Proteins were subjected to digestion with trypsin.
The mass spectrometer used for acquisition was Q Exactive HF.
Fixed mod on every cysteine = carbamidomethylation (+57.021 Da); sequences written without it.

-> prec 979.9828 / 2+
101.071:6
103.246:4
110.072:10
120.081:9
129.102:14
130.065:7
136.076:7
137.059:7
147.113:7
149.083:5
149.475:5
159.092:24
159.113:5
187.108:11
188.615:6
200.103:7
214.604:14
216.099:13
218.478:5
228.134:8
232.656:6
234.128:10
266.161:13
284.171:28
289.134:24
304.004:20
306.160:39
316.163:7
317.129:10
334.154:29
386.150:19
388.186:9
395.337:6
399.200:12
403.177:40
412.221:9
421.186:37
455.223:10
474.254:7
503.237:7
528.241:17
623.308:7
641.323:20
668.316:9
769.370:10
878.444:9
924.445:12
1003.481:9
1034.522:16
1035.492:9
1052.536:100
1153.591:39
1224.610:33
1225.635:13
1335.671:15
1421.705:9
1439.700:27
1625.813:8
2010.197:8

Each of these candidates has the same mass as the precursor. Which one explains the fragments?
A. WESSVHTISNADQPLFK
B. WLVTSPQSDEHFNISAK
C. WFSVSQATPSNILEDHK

Option C. Number of matched b and y ions: 1 for A, 1 for B and 12 for C.

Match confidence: 0.99
Peak annotations:
147.113	y1
284.171	y2
399.200	y3
528.241	y4
641.323	y5
1052.536	y9
1153.591	y10
1224.610	y11
1439.700	y13
1625.813	y15
334.154	b2
421.186	b3
129.102	y1-H2O
266.161	y2-H2O
623.308	y5-H2O
1034.522	y9-H2O
1335.671	y12-NH3
1421.705	y13-H2O
403.177	b3-H2O
306.160	a2
159.113	SV-CO internal
187.108	SV internal
200.103	QA internal
216.099	SQ internal
228.134	NI internal
412.221	PSNI internal
101.071	imm(Q)
110.072	imm(H)
120.081	imm(F)
159.092	imm(W)